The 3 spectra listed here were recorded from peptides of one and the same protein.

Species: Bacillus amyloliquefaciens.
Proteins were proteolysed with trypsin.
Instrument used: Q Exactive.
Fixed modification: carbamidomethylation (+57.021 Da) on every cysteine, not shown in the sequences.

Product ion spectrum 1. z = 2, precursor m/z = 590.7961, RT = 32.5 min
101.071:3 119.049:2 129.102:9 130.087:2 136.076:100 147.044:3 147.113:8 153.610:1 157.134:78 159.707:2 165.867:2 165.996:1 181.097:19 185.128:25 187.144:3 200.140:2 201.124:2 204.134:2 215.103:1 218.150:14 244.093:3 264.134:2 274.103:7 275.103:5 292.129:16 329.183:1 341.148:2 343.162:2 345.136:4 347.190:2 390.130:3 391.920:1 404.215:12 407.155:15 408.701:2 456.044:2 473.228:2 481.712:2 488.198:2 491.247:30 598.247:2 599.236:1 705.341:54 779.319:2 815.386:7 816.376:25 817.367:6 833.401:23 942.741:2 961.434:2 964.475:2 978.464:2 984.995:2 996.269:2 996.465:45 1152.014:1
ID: AIYQDVSGEAK (0.99)
Labelled peaks: 147.113 -> y(1) | 218.150 -> y(2) | 347.190 -> y(3) | 404.215 -> y(4) | 491.247 -> y(5) | 705.341 -> y(7) | 833.401 -> y(8) | 996.465 -> y(9) | 185.128 -> b(2) | 129.102 -> y(1)-H2O | 130.087 -> y(1)-NH3 | 200.140 -> y(2)-H2O | 201.124 -> y(2)-NH3 | 329.183 -> y(3)-H2O | 815.386 -> y(8)-H2O | 817.367 -> b(8)-NH3 | 157.134 -> a(2) | 215.103 -> DV internal | 244.093 -> QD internal | 264.134 -> YQ-CO internal | 274.103 -> SGE internal | 292.129 -> YQ internal | 343.162 -> QDV internal | 407.155 -> YQD internal | 101.071 -> Imm-Q | 136.076 -> Imm-Y

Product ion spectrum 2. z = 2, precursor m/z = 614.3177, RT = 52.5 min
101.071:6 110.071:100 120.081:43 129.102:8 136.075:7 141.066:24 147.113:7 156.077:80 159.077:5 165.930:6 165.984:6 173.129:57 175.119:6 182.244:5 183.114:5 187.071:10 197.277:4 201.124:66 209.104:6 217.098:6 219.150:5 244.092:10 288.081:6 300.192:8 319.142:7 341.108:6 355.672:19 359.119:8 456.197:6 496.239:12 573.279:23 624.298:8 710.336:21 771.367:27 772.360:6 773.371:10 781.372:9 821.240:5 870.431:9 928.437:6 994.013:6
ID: SLVFAHGFNVH (0.99)
Labelled peaks: 156.077 -> y(1) | 573.279 -> y(5) | 710.336 -> y(6) | 355.672 -> y(6)++ | 781.372 -> y(7) | 928.437 -> y(8) | 201.124 -> b(2) | 300.192 -> b(3) | 183.114 -> b(2)-H2O | 173.129 -> a(2) | 209.104 -> AH internal | 319.142 -> GFN internal | 456.197 -> HGFN internal | 110.071 -> Imm-H | 120.081 -> Imm-F

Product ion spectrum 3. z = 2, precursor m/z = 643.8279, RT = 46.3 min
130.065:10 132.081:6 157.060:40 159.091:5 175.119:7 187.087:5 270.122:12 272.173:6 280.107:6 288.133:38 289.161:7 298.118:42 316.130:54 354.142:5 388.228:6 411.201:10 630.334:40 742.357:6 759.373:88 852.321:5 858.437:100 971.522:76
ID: EWIVENQVNR (0.99)
Labelled peaks: 175.119 -> y(1) | 289.161 -> y(2) | 388.228 -> y(3) | 630.334 -> y(5) | 759.373 -> y(6) | 858.437 -> y(7) | 971.522 -> y(8) | 316.130 -> b(2) | 742.357 -> y(6)-NH3 | 298.118 -> b(2)-H2O | 411.201 -> b(3)-H2O | 288.133 -> a(2) | 159.091 -> Imm-W

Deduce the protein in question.
Ketol-acid reductoisomerase (NADP(+)) (ilvC, A0AAP3YD68).

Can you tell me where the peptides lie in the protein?
SLVFAHGFNVH (102-112), AIYQDVSGEAK (151-161), EWIVENQVNR (289-298).

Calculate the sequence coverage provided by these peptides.
Covered: 32 of 342 residues = 9%.